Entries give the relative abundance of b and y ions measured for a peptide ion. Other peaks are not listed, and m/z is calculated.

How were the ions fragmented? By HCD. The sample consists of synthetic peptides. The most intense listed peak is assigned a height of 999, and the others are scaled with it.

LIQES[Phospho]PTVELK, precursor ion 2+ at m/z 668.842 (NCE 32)
147.113 400 y1
227.175 460 b2
260.197 490 y2
343.708 40 y6^2
355.234 200 b3
389.239 639 y3
484.277 60 b4
488.308 230 y4
555.758 180 y9^2
589.356 120 y5
612.300 100 y10^2
686.408 999 y6
853.407 200 y7
982.449 230 y8
1077.486 40 b9

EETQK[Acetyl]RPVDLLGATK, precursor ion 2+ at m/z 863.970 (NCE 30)
147.113 360 y1
248.160 779 y2
319.198 110 y3
376.219 609 y4
489.303 370 y5
563.280 160 b9^2
602.387 619 y6
619.822 100 b10^2
704.875 150 b12^2
717.414 130 y7
734.928 539 y13^2
799.449 350 y14^2
814.405 170 b6
1125.553 999 b9
1238.638 110 b10
1351.722 460 b11
1408.743 130 b12
1479.780 430 b13

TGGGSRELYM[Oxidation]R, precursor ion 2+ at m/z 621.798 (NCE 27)
159.076 178 b2
175.119 999 y1
216.098 107 b3
322.154 143 y2
485.218 214 y3
516.253 250 b6
534.743 178 b10^2
542.764 107 y9^2
571.275 250 y10^2
598.302 642 y4
645.295 571 b7
727.344 285 y5
758.379 285 b8
921.442 392 b9
1068.478 678 b10

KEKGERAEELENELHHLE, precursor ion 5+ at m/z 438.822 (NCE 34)
148.060 999 y1
258.145 69 b2
261.145 344 y2
268.135 161 y4^2
324.677 184 y5^2
353.181 103 b9^3
386.240 34 b3
390.875 34 b10^3
398.203 735 y3
400.225 34 b7^2
433.889 34 b11^3
446.220 161 y7^2
464.746 161 b8^2
510.741 149 y8^2
529.267 873 b9^2
535.262 643 y4
567.283 46 y9^2
585.809 597 b10^2
598.299 23 b15^3
602.287 46 y15^3
648.346 172 y5
650.331 494 b11^2
707.352 195 b12^2
771.873 103 b13^2
777.389 57 y6
828.415 69 b14^2
874.416 46 y14^2
891.432 46 y7
896.945 57 b15^2
1057.527 23 b9

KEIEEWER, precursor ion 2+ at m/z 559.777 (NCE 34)
175.119 608 y1
258.145 196 b2
304.162 98 y2
371.229 118 b3
490.241 314 y3
619.283 353 y4
748.326 549 y5
861.410 999 y6
990.453 843 y7